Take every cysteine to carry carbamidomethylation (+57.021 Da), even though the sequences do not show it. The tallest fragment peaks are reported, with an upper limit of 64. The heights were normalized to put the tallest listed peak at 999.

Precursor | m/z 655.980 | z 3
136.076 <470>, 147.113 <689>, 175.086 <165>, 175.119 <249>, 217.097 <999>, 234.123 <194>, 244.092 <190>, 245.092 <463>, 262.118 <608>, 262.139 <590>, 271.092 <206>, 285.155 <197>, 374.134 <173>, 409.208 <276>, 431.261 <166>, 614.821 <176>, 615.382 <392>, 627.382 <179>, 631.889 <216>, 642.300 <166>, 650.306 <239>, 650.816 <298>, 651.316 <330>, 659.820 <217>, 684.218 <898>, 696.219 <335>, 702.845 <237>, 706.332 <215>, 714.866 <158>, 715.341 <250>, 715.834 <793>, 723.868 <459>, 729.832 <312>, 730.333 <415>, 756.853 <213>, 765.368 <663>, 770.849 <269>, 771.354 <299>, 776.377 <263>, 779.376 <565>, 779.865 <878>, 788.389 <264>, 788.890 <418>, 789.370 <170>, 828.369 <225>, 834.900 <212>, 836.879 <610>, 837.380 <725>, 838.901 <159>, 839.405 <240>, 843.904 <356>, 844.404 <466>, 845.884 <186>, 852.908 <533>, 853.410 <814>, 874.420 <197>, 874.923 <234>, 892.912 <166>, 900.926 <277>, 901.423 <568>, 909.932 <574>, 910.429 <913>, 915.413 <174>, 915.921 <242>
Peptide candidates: unknown
Precursor neutral mass: 1964.918 Da

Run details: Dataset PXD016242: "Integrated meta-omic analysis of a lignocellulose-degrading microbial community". The sample: organism: SEM1b microbial consortium (Ruminiclostridium thermocellum, Coprothermobacter proteolyticus, Methanothermobacter thermautotrophicus and others); material: cells from culture; medium: spruce cellulose medium; time: 18 h. Protease: trypsin. MS/MS on Q Exactive, fragmentation by HCD.